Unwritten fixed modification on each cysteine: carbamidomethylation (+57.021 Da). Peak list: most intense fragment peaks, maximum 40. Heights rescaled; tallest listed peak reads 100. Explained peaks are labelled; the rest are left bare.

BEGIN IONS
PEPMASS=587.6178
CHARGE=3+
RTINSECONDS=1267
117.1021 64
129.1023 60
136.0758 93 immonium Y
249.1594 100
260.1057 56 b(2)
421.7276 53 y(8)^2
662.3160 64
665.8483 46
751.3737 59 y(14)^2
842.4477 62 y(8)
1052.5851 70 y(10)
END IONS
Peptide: VCGDYNPIHLSATSAR
Match confidence: weak
Precursor neutral mass: 1759.832 Da

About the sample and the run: Experimental condition: material: biological traces on historical clothing; extract: SDS-PAGE single band, trypsin digest. Digestion: trypsin. The spectra were recorded on Orbitrap Astral.